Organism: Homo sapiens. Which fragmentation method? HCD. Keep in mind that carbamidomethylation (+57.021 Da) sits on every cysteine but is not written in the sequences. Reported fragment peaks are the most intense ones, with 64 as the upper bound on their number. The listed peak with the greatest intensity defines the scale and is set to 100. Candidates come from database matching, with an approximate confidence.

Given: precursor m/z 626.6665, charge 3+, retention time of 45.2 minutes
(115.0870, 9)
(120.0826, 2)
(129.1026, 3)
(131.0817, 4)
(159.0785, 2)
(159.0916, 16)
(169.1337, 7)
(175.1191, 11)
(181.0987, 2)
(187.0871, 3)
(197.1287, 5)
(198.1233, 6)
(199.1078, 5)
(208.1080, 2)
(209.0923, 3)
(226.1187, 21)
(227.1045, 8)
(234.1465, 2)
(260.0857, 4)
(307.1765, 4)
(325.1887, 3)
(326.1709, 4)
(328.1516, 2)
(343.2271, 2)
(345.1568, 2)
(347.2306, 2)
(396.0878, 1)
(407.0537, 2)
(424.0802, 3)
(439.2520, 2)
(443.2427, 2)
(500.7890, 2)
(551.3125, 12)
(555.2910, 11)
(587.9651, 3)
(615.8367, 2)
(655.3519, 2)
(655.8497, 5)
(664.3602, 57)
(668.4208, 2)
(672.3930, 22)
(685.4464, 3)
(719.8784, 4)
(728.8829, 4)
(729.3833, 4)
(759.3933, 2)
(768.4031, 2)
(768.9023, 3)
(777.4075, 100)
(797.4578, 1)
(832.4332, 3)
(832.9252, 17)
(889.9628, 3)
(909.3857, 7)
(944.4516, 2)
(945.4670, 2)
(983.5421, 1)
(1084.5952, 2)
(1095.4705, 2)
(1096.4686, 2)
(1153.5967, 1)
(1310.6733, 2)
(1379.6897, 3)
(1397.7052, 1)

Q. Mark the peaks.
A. y1 (175.12), y5 (685.45), y5++ (343.23), y7++ (500.79), y8++ (551.31), y9++ (615.84), y10++ (664.36), y11++ (728.88), y12++ (777.41), y14++ (889.96), b2 (197.13), b3 (325.19), y5-NH3 (668.42), y6-NH3 (797.46), y7-NH3 (983.54), y8-NH3 (1084.60), y10-H2O++ (655.35), y10-NH3++ (655.85), y11-H2O++ (719.88), y12-H2O++ (768.40), y12-NH3++ (768.90), y13-H2O++ (832.43), y13-NH3++ (832.93), b3-H2O (307.18), a2 (169.13), int PQ-CO (198.12), int PE-CO (199.11), int PE-H2O (209.09), int PQ (226.12), int PE (227.10), int PET (328.15), imm(W) (159.09), y11++ isotope (729.38)

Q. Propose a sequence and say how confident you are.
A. VPQPEPETWEQILRR, very high

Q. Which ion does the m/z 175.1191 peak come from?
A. mz=175.1191; ion=y1; description=the last residue (R), charge 1+